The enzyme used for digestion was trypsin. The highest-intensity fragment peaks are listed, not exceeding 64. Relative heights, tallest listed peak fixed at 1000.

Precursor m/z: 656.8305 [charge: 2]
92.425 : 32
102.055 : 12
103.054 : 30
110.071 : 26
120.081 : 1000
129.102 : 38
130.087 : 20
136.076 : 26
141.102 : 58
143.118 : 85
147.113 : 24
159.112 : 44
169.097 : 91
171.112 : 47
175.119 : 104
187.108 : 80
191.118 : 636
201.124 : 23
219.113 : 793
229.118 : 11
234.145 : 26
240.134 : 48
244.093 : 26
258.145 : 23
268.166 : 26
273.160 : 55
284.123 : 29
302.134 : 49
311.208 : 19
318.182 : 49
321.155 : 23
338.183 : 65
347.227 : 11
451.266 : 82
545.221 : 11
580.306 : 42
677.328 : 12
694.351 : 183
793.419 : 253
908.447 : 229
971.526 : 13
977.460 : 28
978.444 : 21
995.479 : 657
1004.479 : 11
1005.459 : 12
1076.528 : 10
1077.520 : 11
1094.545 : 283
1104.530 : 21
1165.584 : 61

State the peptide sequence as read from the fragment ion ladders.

Precursor: m/z 656.8305; charge: 2+; neutral mass: 1311.646 Da.

Beginning at water plus a proton (19.018), read the y ions from the C-terminus:
y1 175.119: +156.101 = R
y2 338.183: +163.064 = Y
y3 451.266: +113.083 = L/I
y4 580.306: +129.040 = E
y5 694.351: +114.045 = N
y6 793.419: +99.068 = V
y7 908.447: +115.028 = D
y8 995.479: +87.032 = S
y9 1094.545: +99.066 = V
y10 1165.584: +71.039 = A
Subtracting the last y ion from MH+: 147.07 = F

Beginning at a proton (1.007), read the b ions from the N-terminus:
b2 219.113: +218.106 = possibly A + F
b3 318.182: +99.069 = V

The spectrum matches FAVSDVNELYR, whose calculated mass is 1311.646 Da. The ladders do not distinguish L from I.

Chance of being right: 99%
Ion assignments:
F immonium: 120.081
b2: 219.113
y8: 995.479
a2: 191.118
y9: 1094.545
y6: 793.419
y7: 908.447
y5: 694.351
y1: 175.119
int(VS-H2O): 169.097
int(AV-CO): 143.118
y3: 451.266
int(VS): 187.108
y2: 338.183
y10: 1165.584
b3: 318.182
int(VSD): 302.134
int(AVS-H2O): 240.134
int(AV): 171.112
int(VS-CO): 159.112
y4: 580.306
int(VSD-H2O): 284.123
y8-H2O: 977.460
Y immonium: 136.076
int(NE): 244.093
y2-NH3: 321.155
int(AVS): 258.145
y8-NH3: 978.444
E immonium: 102.055
y5-NH3: 677.328
y9-NH3: 1077.520
y9-H2O: 1076.528